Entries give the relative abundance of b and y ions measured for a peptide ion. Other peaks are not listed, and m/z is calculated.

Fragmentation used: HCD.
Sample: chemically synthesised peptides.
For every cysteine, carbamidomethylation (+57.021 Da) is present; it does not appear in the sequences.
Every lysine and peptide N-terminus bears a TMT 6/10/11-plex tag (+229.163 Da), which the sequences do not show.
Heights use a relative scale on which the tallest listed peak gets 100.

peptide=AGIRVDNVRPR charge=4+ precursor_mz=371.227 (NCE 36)
136.59:4 y2^2
175.12:49 y1
214.64:2 y3^2
264.17:7 y4^2
272.17:74 y2
301.21:22 b1
314.21:28 b4^2
321.20:64 y5^2
358.23:76 b2
363.74:4 b5^2
378.71:19 y6^2
394.57:9 y10^3
404.25:5 b9^3
421.26:100 b6^2
428.24:34 y7^2
436.60:5 b10^3
471.31:19 b3
478.28:54 b7^2
527.81:13 b8^2
591.35:3 y10^2
641.38:2 y5
756.41:3 y6
855.48:1 y7

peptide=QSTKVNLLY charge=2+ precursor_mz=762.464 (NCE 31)
295.17:1 y2
358.23:10 b1
445.26:3 b2
452.29:7 b4^2
501.82:13 b5^2
546.31:2 b3
558.84:61 b6^2
615.38:93 b7^2
671.93:100 b8^2
903.57:2 b4
978.62:2 y6
1002.63:2 b5
1079.67:2 y7
1116.68:3 b6
1166.70:8 y8
1229.76:1 b7

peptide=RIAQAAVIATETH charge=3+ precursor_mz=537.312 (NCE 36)
156.08:100 y1
193.64:2 b1^2
257.12:29 y2
285.70:1 b3^2
349.73:4 b4^2
385.25:7 b5^2
386.17:2 y3
420.77:26 b6^2
470.30:49 b7^2
487.21:3 y4
526.84:32 b8^2
558.25:3 y5
562.36:24 b9^2
612.88:7 b10^2
671.34:2 y6
677.41:6 b11^2
727.93:2 b12^2
840.53:4 b6
939.59:7 b7
1052.68:2 b8
1123.71:2 b9

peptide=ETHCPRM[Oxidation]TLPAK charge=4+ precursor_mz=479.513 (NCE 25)
272.69:53 y3^2
299.16:4 b3^2
359.21:2 b1
376.28:16 y1
379.18:8 b4^2
386.52:1 b7^3
420.20:28 b8^3
447.31:19 y2
457.90:29 b9^3
460.26:1 b2
490.25:1 b10^3
513.93:1 b11^3
544.37:100 y3
579.85:6 y8^2
597.32:4 b3
629.80:29 b8^2
659.86:3 y9^2
686.34:42 b9^2

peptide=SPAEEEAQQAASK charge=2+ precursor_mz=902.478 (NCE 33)
317.20:100 b1
376.28:31 y1
414.26:2 b2
463.31:41 y2
485.29:11 b3
534.34:36 y3
605.38:32 y4
614.33:22 b4
733.44:22 y5
743.38:16 b5
744.38:25 y12^2
861.50:15 y6
872.42:22 b6
932.54:20 y7
943.46:11 b7
1061.58:9 y8
1071.52:11 b8
1190.62:9 y9
1199.57:9 b9
1270.61:8 b10
1319.66:4 y10
1341.65:6 b11
1390.70:2 y11
1428.68:2 b12
1487.75:20 y12

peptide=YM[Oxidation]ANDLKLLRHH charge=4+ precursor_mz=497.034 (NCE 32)
156.08:98 y1
281.66:2 y4^2
293.14:5 y2
338.21:8 y5^2
344.89:3 y6^3
382.59:37 y7^3
393.23:54 b1
420.93:5 y8^3
449.24:14 y3
458.94:7 y9^3
482.62:5 y10^3
516.84:100 y6^2
540.27:49 b2
562.32:25 y4
565.00:25 b10^3
573.38:47 y7^2
610.69:49 b11^3
630.89:66 y8^2
655.86:15 b7^2
675.40:27 y5
687.91:27 y9^2
712.40:5 b8^2
723.43:8 y10^2
725.35:5 b4
840.38:20 b5
847.00:5 b10^2